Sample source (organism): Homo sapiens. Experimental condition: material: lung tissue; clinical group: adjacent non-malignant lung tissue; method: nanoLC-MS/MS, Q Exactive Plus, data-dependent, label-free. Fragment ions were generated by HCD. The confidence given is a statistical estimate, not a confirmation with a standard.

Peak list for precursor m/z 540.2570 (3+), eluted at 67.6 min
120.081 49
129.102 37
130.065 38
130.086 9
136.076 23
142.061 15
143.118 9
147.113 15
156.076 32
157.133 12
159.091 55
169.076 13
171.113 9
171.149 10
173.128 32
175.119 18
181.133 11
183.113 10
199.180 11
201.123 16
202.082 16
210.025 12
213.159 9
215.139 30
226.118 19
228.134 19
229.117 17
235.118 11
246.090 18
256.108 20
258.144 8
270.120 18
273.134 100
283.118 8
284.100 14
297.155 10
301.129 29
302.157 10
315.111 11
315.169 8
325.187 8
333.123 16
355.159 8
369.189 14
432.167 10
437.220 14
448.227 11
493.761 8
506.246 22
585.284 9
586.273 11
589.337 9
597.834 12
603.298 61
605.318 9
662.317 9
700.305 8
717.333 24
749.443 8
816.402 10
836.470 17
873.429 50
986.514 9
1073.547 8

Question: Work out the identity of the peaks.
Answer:
y1+ +H 156.076
y2+ +N 270.120
y3+ +V 369.189
y4+ +H 506.246
y5+ +P 603.298
y7+ +VN 816.402
y8+ +G 873.429
y8++ 437.220
y9+ +L 986.514
y9++ 493.761
y10+ +S 1073.547
b2+ +NW 301.129
b3+ +M 432.167
y5-NH3+ 586.273
b2-H2O+ 283.118
b2-NH3+ 284.100
a2+ 273.134
int(LG-CO) 143.118
int(LG) 171.113
int(SL-CO) 173.128
int(SL-H2O) 183.113
int(SL) 201.123
int(NS) 202.082
int(PH) 235.118
int(MN) 246.090
int(SLG) 258.144
int(MNS-H2O) 315.111
int(MNS) 333.123
int(VNPH) 448.227
imm W 159.091

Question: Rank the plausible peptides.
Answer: NWMNSLGVNPHVNH - high, 99%

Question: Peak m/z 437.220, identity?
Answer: The ion observed at m/z 437.220 is y8++. It represents the last 8 residues (GVNPHVNH), charge 2+.

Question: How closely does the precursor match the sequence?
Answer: The theoretical m/z is 540.2563, which gives an error of +1.3 ppm.